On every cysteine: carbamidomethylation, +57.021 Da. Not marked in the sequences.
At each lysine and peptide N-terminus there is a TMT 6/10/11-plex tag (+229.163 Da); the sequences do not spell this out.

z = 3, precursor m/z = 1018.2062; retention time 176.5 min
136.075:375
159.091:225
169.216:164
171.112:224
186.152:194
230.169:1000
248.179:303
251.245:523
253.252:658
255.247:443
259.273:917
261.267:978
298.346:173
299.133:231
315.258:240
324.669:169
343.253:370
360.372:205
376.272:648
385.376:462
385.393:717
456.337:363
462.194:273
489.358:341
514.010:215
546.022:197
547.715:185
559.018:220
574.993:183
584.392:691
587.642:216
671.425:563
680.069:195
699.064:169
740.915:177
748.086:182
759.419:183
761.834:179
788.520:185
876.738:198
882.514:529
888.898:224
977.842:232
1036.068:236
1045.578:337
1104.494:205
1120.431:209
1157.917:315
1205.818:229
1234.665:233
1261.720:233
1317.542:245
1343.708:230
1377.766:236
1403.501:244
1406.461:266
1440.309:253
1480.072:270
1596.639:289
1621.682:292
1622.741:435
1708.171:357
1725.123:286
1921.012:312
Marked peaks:
230.17: whole tag
584.39: b3+
376.27: y1+
671.43: b4+
882.51: b6+
136.08: Y immonium
343.25: b1+
456.34: b2+
489.36: y2+
1045.58: b7+
462.19: int. SPNY
315.26: a1+
299.13: int. SPN
1343.71: b10+
159.09: W immonium
788.52: y4+
Best candidate: LIQSPNYPSNYPTGLECTWLIK, 90%
Modifications: only the fixed ones; Monoisotopic mass: 3051.6145 Da

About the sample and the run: The sample originates from Mytilus galloprovincialis. Sample conditions: material: oocytes; multiplexed conditions: seawater control, DMSO 1.5 M, ethylene glycol 1.5 M, each cryoprotectant with flash freezing or monitored slow freezing; fraction: 7. The digest was prepared with trypsin. Mass spectrometer: LTQ Orbitrap Elite.